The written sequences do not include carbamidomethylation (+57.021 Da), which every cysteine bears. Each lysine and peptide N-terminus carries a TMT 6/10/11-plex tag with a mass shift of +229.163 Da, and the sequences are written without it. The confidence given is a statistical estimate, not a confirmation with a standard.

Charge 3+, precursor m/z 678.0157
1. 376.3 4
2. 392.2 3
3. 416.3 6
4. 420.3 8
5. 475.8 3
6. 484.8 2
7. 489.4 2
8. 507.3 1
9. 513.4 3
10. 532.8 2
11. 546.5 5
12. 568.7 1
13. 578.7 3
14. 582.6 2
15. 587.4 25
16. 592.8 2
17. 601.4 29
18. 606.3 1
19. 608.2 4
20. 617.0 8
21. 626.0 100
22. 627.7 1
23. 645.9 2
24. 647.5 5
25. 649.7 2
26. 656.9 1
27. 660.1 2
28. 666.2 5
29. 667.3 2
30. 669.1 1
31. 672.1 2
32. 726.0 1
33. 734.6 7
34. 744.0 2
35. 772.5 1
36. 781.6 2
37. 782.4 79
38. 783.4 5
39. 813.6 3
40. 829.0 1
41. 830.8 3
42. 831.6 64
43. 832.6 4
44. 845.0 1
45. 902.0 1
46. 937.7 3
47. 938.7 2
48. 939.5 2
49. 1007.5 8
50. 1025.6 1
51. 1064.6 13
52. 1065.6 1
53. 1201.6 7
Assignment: NYCDPQGHPSTGLK
Certainty: 99%
Runners-up: n/a
Mods: only the fixed ones | Theoretical neutral mass: 2031.0250 Da | Explained intensity: 79% | Backbone bonds with an ion: 8 of 13 | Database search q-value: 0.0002 | Protein: Nibrin (NBN, O60934) | Residues: 321-334 | Taxon: Homo sapiens | Measured neutral mass: 2031.025 Da
Assignments:
- y1+, 376.3
- y3+, 546.5
- y4+, 647.5
- y5+, 734.6
- y6+, 831.6
- y6++, 416.3
- y8+, 1025.6
- y8++, 513.4
- y10++, 626.0
- b4+, 782.4
- b6+, 1007.5
- b7+, 1064.6
- b7++, 532.8
- b8+, 1201.6
- b8++, 601.4
- y6-H2O+, 813.6
- y10-H2O++, 617.0
- p-H2O+++, 672.1
- b4+ isotope, 783.4
- y6+ isotope, 832.6
- b7+ isotope, 1065.6

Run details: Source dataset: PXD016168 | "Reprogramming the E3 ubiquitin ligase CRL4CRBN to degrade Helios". Species sampled: Homo sapiens. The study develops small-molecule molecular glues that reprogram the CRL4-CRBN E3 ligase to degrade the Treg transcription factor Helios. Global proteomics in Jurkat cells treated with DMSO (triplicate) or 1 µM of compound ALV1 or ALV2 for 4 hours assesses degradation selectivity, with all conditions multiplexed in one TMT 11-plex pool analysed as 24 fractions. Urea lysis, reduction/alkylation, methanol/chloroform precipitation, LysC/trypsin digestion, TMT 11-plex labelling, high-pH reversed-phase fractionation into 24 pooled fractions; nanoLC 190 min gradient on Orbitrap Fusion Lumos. Recorded for this sample: run type: fraction series; strain: Jurkat; material: cells; health: T-cell acute lymphoblastic leukemia cell line; time: 4 hours; tmt channels: vehicle (DMSO) x3, ALV1 1 µM, ALV2 1 µM; fraction: 18. Proteolysis: trypsin. MS instrument: Orbitrap Fusion Lumos | fragmentation: CID. The fragment scans are low resolution (about ±0.5 m/z).